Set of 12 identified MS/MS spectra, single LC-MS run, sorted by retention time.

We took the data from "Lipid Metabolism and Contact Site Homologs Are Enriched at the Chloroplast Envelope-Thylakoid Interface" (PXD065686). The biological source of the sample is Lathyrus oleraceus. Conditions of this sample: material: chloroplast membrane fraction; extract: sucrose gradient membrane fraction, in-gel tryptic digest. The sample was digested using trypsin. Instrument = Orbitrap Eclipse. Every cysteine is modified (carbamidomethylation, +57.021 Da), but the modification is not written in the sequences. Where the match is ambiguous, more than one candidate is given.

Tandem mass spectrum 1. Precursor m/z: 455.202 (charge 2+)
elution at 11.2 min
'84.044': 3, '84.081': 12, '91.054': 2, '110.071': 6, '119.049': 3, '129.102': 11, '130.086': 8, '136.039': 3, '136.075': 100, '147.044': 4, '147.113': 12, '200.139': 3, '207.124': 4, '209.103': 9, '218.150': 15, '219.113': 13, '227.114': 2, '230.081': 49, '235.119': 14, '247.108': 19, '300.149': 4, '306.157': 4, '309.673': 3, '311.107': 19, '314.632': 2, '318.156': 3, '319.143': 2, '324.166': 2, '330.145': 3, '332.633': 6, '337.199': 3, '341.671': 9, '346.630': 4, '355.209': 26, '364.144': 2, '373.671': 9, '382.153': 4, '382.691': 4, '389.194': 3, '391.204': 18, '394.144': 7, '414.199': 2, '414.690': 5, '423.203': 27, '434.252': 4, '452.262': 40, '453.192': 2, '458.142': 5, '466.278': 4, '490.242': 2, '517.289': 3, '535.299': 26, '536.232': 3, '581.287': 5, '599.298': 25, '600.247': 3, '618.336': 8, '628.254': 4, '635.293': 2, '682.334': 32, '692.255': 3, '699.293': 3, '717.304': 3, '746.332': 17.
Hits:
1. YM[+15.9949]M[+15.9949]PHAK: high
Formula: C39H60N10O11S2; Residues the ladder does not order: none
Assignments: 84.081 imm K-NH3 | 110.071 imm H | 129.102 y1-H2O | 130.086 y1-NH3 | 136.075 imm Y | 147.113 y1 | 200.139 y2-H2O | 207.124 internal PH-CO | 209.103 internal HA | 218.150 y2 | 235.119 internal PH | 247.108 b2-CH4SO | 300.149 y5++ | 306.157 internal PHA | 311.107 b2 | 337.199 y3-H2O | 341.671 y6-CH4SO++ | 346.630 b5++ | 355.209 y3 | 373.671 y6++ | 382.153 b6++ | 394.144 b3-CH4SO | 423.203 precursor-CH4SO++ | 434.252 y4-H2O | 452.262 y4 | 453.192 internal M[+15.9949]PHA | 458.142 b3 | 535.299 y5-CH4SO | 599.298 y5 | 628.254 b5-CH4SO | 682.334 y6-CH4SO | 692.255 b5 | 699.293 b6-CH4SO | 746.332 y6

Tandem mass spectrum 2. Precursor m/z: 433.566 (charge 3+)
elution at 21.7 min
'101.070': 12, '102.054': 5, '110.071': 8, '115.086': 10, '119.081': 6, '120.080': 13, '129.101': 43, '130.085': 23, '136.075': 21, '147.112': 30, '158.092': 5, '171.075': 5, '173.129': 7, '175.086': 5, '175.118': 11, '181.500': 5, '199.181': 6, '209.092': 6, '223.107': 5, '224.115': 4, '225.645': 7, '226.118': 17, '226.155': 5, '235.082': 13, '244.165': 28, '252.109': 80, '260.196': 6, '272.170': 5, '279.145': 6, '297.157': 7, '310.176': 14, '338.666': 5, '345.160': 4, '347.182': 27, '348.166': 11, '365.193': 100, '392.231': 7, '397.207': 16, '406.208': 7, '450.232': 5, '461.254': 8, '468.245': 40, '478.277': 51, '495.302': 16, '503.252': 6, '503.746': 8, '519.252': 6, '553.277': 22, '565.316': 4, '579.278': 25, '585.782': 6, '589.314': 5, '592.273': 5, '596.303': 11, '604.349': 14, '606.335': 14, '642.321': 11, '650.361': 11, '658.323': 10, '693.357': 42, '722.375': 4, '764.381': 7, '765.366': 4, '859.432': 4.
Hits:
1. NHILQPQASYK: high
Formula: C58H91N17O17; Residues the ladder does not order: N1-H2
Assignments: 101.070 imm Q | 110.071 imm H | 129.101 y1-H2O | 130.085 y1-NH3 | 136.075 imm Y | 147.112 y1 | 224.115 a2 | 226.118 internal QP | 235.082 b2-NH3 | 252.109 b2 | 297.157 internal PQA | 310.176 y2 | 338.666 y6-NH3++ | 347.182 y6++ | 348.166 b3-NH3 | 365.193 b3 | 397.207 y3 | 450.232 y4-H2O | 461.254 b4-NH3 | 468.245 y4 | 478.277 b4 | 579.278 y5-NH3 | 589.314 b5-NH3 | 596.303 y5 | 606.335 b5 | 693.357 y6

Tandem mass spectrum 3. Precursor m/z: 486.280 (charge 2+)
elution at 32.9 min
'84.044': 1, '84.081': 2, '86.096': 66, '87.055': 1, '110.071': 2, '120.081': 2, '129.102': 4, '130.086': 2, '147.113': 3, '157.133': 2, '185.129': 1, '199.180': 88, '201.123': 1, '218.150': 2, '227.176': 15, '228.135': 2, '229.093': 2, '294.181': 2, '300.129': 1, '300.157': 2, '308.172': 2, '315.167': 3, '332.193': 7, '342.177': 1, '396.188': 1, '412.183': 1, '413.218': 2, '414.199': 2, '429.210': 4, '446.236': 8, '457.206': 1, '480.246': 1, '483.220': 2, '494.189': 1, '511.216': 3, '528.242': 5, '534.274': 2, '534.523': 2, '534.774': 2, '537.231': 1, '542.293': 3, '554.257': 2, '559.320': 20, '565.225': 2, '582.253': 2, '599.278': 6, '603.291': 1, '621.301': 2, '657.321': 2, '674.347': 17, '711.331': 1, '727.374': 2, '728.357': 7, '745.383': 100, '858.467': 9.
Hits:
1. LIADLNNAK: high
Formula: C42H74N12O14; Residues the ladder does not order: none
Assignments: 84.081 imm K-NH3 | 86.096 imm L/I | 87.055 imm N | 129.102 y1-H2O | 130.086 y1-NH3 | 147.113 y1 | 157.133 internal IA-CO | 185.129 internal IA | 199.180 a2 | 201.123 y2-NH3 | 218.150 y2 | 227.176 b2 | 228.135 internal LN | 229.093 internal NN | 300.129 internal NNA | 300.157 internal IAD | 315.167 y3-NH3 | 332.193 y3 | 342.177 internal LNN | 413.218 internal LNNA | 414.199 internal ADLN | 429.210 y4-NH3 | 446.236 y4 | 457.206 internal DLNN | 542.293 y5-NH3 | 559.320 y5 | 657.321 y6-NH3 | 674.347 y6 | 727.374 y7-H2O | 728.357 y7-NH3 | 745.383 y7 | 858.467 y8

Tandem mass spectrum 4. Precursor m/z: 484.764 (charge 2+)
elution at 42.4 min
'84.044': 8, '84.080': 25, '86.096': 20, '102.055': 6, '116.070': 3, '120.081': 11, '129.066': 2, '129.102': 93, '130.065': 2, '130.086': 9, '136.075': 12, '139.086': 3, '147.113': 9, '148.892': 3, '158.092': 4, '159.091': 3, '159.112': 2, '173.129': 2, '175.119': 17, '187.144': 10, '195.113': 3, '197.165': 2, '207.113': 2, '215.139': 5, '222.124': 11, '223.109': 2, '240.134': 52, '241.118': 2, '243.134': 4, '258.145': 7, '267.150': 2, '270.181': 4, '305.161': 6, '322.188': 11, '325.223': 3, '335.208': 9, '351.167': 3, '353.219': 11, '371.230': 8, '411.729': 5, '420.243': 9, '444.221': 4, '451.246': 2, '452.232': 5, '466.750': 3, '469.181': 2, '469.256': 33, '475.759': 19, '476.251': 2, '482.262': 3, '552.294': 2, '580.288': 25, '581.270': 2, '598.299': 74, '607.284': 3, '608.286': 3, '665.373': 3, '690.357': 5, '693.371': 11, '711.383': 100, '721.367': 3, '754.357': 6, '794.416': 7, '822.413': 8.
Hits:
1. EKIEFFR: high
Formula: C46H69N11O12; Residues the ladder does not order: none
Assignments: 84.044 imm E-H2O | 84.080 imm K-NH3 | 86.096 imm L/I | 102.055 a1 | 120.081 imm F | 158.092 y1-NH3 | 175.119 y1 | 215.139 internal IE-CO | 240.134 b2-H2O | 241.118 b2-NH3 | 243.134 internal IE | 258.145 b2 | 305.161 y2-NH3 | 322.188 y2 | 353.219 b3-H2O | 371.230 b3 | 411.729 y6-NH3++ | 420.243 y6++ | 451.246 y3-H2O | 452.232 y3-NH3 | 469.256 y3 | 475.759 precursor-H2O++ | 476.251 precursor-NH3++ | 482.262 b4-H2O | 580.288 y4-H2O | 581.270 y4-NH3 | 598.299 y4 | 693.371 y5-H2O | 711.383 y5 | 794.416 b6

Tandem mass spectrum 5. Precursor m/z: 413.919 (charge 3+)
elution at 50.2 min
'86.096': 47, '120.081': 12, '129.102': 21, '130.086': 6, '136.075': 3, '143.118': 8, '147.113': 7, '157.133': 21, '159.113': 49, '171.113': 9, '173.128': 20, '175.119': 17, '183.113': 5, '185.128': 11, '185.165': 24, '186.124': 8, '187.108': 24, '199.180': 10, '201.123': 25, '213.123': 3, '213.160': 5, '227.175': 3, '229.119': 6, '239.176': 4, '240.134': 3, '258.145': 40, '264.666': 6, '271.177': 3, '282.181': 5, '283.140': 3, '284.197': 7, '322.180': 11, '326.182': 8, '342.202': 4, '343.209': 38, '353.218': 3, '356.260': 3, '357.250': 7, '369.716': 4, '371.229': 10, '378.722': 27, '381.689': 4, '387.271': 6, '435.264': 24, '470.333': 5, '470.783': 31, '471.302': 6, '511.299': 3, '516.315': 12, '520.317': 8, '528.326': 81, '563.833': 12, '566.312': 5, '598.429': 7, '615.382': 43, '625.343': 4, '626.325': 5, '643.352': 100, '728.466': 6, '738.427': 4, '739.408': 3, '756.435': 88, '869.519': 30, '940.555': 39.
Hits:
1. ISVALLDGKPAR: high
Formula: C55H98N16O16; Residues the ladder does not order: P10-A11
Assignments: 86.096 imm L/I | 143.118 internal VA-CO | 157.133 internal AL-CO | 159.113 internal SV-CO | 171.113 internal VA | 173.128 a2 | 175.119 y1 | 183.113 b2-H2O | 185.128 internal AL | 186.124 internal GK | 187.108 internal SV | 199.180 internal LL-CO | 201.123 b2 | 227.175 internal LL | 229.119 internal LD | 240.134 internal SVA-H2O | 258.145 internal SVA | 264.666 y5++ | 282.181 b3-H2O | 284.197 internal VAL | 322.180 y6++ | 326.182 y3-NH3 | 342.202 internal LLD | 343.209 y3 | 353.218 b4-H2O | 369.716 y7-H2O++ | 371.229 b4 | 378.722 y7++ | 435.264 y8++ | 470.783 y9++ | 471.302 y4 | 511.299 y5-NH3 | 520.317 y10++ | 528.326 y5 | 563.833 y11++ | 625.343 y6-H2O | 626.325 y6-NH3 | 643.352 y6 | 738.427 y7-H2O | 739.408 y7-NH3 | 756.435 y7 | 869.519 y8 | 940.555 y9
Probably co-isolated: VIVEVLR [z=2] - 213.160 b2 | 387.271 y3 | 516.315 y4 | 615.382 y5 | 728.466 y6

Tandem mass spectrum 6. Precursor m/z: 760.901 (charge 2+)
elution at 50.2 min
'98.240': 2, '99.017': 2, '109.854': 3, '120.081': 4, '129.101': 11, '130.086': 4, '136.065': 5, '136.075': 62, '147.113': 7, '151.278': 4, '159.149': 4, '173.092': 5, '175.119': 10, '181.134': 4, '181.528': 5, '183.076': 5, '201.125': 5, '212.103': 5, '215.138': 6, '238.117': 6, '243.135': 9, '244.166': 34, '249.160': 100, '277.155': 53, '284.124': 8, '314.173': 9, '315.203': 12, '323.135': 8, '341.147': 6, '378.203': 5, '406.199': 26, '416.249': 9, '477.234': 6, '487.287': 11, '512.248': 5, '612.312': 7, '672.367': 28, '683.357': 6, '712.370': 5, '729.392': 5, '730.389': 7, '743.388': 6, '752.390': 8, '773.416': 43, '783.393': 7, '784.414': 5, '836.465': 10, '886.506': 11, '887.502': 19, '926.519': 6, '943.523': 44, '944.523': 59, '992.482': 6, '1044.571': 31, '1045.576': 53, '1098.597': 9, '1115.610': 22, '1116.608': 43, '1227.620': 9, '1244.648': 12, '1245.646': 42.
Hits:
1. YLEATGLTGQATAPK: high
Formula: C67H109N17O23; Residues the ladder does not order: Y1-L2, G9-Q10
Assignments: 129.101 y1-H2O | 130.086 y1-NH3 | 136.075 imm Y | 147.113 y1 | 173.092 internal AT | 215.138 internal LT | 243.135 internal LE | 244.166 y2 | 249.160 a2 | 277.155 b2 | 314.173 internal LEA | 315.203 y3 | 378.203 a3 | 406.199 b3 | 416.249 y4 | 477.234 b4 | 487.287 y5 | 672.367 y7 | 752.390 precursor-NH3++ | 773.416 y8 | 886.506 y9 | 943.523 y10 | 1044.571 y11 | 1115.610 y12 | 1227.620 y13-NH3 | 1244.648 y13

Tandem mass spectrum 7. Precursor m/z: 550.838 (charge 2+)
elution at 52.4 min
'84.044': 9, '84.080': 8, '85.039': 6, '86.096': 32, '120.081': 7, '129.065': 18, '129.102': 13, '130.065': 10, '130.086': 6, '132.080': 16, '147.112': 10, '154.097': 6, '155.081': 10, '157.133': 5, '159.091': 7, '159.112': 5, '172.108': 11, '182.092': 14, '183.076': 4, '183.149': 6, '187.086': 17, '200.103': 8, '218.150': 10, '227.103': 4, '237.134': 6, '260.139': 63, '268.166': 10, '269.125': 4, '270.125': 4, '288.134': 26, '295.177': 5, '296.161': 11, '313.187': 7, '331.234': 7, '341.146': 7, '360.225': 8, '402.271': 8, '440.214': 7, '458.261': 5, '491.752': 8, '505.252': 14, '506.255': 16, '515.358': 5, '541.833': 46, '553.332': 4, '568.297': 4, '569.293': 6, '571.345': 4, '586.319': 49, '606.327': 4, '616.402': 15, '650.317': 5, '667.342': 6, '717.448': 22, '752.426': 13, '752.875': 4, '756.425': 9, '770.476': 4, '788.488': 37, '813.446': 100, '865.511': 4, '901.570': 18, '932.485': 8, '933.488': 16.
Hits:
1. QAIATTIALAK: high
Formula: C49H89N13O15; Residues the ladder does not order: Q1-A2
Assignments: 84.044 imm Q-NH3 | 84.080 imm K-NH3 | 86.096 imm L/I | 129.102 y1-H2O | 130.086 y1-NH3 | 147.112 y1 | 172.108 a2 | 182.092 b2-H2O | 183.076 b2-NH3 | 200.103 b2 | 218.150 y2 | 295.177 b3-H2O | 296.161 b3-NH3 | 313.187 b3 | 331.234 y3 | 402.271 y4 | 515.358 y5 | 541.833 precursor-H2O++ | 569.293 b6-NH3 | 586.319 b6 | 616.402 y6 | 717.448 y7 | 752.426 b8-H2O | 770.476 y8-H2O | 788.488 y8 | 865.511 b9-H2O | 901.570 y9

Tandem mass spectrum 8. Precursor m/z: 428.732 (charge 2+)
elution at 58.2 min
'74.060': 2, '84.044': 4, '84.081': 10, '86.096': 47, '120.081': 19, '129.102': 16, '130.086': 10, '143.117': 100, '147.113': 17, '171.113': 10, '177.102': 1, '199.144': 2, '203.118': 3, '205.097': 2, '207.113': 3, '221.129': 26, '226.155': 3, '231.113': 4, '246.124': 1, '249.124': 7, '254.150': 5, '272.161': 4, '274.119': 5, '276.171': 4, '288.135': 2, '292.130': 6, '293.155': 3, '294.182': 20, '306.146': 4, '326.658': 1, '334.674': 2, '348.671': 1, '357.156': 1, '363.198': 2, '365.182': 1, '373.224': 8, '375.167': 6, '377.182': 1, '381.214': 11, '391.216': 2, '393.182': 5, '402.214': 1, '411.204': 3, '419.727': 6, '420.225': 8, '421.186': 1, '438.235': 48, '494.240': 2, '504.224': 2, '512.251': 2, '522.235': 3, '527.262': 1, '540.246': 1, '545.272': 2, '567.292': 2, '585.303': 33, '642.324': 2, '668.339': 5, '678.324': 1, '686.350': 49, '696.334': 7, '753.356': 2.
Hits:
1. GLTFGSFK: high
Formula: C41H61N9O11; Residues the ladder does not order: G1-L2
Assignments: 74.060 imm T | 84.081 imm K-NH3 | 86.096 imm L/I | 120.081 imm F | 129.102 y1-H2O | 130.086 y1-NH3 | 143.117 a2 | 147.113 y1 | 171.113 b2 | 177.102 internal FG-CO | 205.097 internal FG | 221.129 internal TF-CO | 231.113 internal TF-H2O | 249.124 internal TF | 254.150 b3-H2O | 272.161 b3 | 274.119 internal FGS-H2O | 276.171 y2-H2O | 288.135 internal TFG-H2O | 292.130 internal FGS | 293.155 y5++ | 294.182 y2 | 306.146 internal TFG | 334.674 y6-H2O++ | 381.214 y3 | 391.216 y7-H2O++ | 419.727 precursor-H2O++ | 420.225 y4-H2O | 438.235 y4 | 545.272 b6-H2O | 567.292 y5-H2O | 585.303 y5 | 668.339 y6-H2O | 686.350 y6

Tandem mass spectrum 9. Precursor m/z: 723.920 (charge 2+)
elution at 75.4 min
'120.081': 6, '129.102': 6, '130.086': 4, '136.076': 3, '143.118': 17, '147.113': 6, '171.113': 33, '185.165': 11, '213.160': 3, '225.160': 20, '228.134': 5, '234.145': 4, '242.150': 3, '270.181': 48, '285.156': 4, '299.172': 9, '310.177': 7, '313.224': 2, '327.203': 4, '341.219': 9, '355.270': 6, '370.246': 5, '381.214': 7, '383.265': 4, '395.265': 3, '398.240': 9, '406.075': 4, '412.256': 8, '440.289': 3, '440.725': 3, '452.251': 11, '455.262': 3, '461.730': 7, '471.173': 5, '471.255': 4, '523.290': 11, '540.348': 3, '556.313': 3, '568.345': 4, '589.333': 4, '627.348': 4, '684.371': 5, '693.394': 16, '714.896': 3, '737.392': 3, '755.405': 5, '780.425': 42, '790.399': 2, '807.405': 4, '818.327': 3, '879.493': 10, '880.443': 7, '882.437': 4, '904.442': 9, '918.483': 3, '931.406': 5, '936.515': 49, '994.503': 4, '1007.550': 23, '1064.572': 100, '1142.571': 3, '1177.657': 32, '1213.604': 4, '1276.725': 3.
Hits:
1. VAVIGAGVSGLAAAYK: high
Formula: C66H111N17O19; Residues the ladder does not order: V1-A2, G10-L11
Assignments: 129.102 y1-H2O | 130.086 y1-NH3 | 136.076 imm Y | 143.118 a2 | 147.113 y1 | 171.113 b2 | 185.165 internal VI-CO | 213.160 internal VI | 228.134 internal AGV | 242.150 internal IGA | 270.181 b3 | 285.156 internal GAGV | 299.172 internal IGAG | 310.177 y2 | 327.203 internal LAAA | 341.219 internal AVIG | 355.270 a4 | 381.214 y3 | 383.265 b4 | 440.289 b5 | 452.251 y4 | 523.290 y5 | 540.348 a7 | 568.345 b7 | 589.333 y13++ | 693.394 y7 | 780.425 y8 | 879.493 y9 | 936.515 y10 | 1007.550 y11 | 1064.572 y12 | 1177.657 y13 | 1276.725 y14

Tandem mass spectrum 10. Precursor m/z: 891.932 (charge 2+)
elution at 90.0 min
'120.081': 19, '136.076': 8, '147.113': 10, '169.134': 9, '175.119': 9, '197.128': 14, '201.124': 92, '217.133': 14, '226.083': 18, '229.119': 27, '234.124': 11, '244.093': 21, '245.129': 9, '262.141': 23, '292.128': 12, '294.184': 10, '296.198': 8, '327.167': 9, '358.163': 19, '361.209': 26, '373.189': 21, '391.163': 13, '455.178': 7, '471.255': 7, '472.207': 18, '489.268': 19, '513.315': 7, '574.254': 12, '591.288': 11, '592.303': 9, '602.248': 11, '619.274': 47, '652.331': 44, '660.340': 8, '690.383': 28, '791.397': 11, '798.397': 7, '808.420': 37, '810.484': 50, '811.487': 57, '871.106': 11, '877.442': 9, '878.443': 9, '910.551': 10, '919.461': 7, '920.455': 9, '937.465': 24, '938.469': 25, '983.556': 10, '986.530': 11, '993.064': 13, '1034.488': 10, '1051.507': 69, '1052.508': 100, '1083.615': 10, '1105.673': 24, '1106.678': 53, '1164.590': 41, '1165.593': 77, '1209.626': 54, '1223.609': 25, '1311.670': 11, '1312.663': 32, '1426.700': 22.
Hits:
1. DIENFINEGVYQVDK: high
Formula: C79H119N19O28; Residues the ladder does not order: D1-I2, G9-V10
Assignments: 120.081 imm F | 136.076 imm Y | 147.113 y1 | 201.124 a2 | 226.083 internal EN-H2O | 229.119 b2 | 244.093 internal EN | 262.141 y2 | 292.128 internal YQ | 358.163 b3 | 361.209 y3 | 391.163 internal ENF | 455.178 b4-NH3 | 471.255 y4-H2O | 472.207 b4 | 489.268 y4 | 602.248 b5-NH3 | 619.274 b5 | 652.331 y5 | 791.397 y7-NH3 | 808.420 y7 | 919.461 y8-H2O | 937.465 y8 | 938.469 y8 iso1 | 1034.488 y9-NH3 | 1051.507 y9 | 1164.590 y10 | 1311.670 y11

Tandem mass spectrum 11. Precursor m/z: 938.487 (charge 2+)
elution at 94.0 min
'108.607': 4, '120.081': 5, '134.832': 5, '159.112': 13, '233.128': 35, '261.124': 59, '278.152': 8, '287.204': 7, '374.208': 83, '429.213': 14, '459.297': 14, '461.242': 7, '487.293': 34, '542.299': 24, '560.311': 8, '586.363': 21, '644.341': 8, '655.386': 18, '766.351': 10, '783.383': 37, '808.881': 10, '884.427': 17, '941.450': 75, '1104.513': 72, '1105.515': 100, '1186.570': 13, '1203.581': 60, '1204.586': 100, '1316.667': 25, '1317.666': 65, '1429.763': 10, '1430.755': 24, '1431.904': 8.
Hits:
1. SVPYLIVYGTPYSNRF: fairly high
Formula: C90H130N20O24; Residues the ladder does not order: S1-Y4, P11-F16
Assignments: 120.081 imm F | 159.112 a2 | 233.128 internal PY-CO | 261.124 internal PY | 374.208 internal PYL | 429.213 b4-H2O | 487.293 internal PYLI | 542.299 b5-H2O | 560.311 b5 | 586.363 internal PYLIV | 655.386 b6-H2O | 766.351 y6-NH3 | 783.383 y6 | 884.427 y7 | 941.450 y8 | 1104.513 y9 | 1203.581 y10 | 1316.667 y11 | 1429.763 y12

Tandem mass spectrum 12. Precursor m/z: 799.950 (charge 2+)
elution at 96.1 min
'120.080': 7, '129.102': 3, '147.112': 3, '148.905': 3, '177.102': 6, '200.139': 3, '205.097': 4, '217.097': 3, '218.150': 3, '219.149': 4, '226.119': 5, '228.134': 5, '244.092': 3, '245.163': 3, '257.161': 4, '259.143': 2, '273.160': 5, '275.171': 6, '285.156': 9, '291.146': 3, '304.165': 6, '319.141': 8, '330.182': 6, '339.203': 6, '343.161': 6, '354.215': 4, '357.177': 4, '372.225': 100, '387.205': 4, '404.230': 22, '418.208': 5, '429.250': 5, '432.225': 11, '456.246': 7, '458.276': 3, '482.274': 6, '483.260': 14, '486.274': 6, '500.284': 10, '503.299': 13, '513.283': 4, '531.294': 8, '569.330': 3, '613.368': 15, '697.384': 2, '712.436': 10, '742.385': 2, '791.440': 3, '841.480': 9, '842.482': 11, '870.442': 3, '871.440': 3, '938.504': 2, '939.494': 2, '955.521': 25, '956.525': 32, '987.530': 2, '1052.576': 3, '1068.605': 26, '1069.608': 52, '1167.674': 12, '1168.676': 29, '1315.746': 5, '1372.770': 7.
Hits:
1. GGIGFVLNEVLQPGAK: high
Formula: C73H119N19O21; Residues the ladder does not order: G1-I3
Assignments: 120.080 imm F | 129.102 y1-H2O | 147.112 y1 | 177.102 internal GF-CO | 200.139 a3 | 205.097 internal GF | 218.150 y2 | 226.119 internal QP | 228.134 b3 | 244.092 internal NE | 257.161 y3-H2O | 275.171 y3 | 285.156 b4 | 304.165 internal GFV | 339.203 internal LQP | 343.161 internal NEV | 354.215 y4-H2O | 357.177 internal LNE | 372.225 y4 | 404.230 a5 | 432.225 b5 | 456.246 internal VLNE | 483.260 y5-NH3 | 500.284 y5 | 503.299 a6 | 513.283 b6-H2O | 531.294 b6 | 613.368 y6 | 712.436 y7 | 791.440 precursor-NH3++ | 841.480 y8 | 870.442 b9-NH3 | 871.440 b9-NH3 iso1 | 938.504 y9-NH3 | 955.521 y9 | 1068.605 y10 | 1167.674 y11